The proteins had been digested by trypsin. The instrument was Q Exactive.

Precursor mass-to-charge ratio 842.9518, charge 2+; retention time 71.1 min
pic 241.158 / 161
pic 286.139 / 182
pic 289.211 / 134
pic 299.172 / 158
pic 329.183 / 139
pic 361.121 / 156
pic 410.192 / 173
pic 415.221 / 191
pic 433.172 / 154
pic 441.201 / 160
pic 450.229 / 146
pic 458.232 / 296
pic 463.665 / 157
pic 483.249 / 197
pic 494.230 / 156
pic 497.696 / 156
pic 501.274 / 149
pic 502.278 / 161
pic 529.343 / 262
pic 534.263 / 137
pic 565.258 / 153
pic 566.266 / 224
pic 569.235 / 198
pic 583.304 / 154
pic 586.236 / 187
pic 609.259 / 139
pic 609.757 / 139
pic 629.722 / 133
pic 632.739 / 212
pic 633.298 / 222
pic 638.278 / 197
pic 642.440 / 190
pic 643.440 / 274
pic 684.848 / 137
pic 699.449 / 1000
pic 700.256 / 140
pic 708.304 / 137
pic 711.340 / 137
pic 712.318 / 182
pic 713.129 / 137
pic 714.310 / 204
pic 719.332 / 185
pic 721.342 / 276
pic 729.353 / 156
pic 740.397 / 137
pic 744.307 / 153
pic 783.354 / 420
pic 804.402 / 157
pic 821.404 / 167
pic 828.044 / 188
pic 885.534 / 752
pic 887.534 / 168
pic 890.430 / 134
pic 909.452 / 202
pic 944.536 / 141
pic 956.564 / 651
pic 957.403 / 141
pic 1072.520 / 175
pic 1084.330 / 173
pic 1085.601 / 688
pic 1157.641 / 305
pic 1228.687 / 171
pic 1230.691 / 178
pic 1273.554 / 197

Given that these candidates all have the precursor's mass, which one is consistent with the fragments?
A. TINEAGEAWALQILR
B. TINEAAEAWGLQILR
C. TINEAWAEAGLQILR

Candidate B. Matched b and y ions by option: 4 for A, 9 for B and 5 for C.

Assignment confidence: 0.99
Matched peaks:
ion	m/z
int(GLQ)	299.172
b3+	329.183
b4-NH3+	441.201
b4+	458.232
y4+	529.343
y5+	642.440
y6+	699.449
b7-H2O+	711.340
b7-NH3+	712.318
b7+	729.353
b8-NH3+	783.354
y7+	885.534
y8+	956.564
y9+	1085.601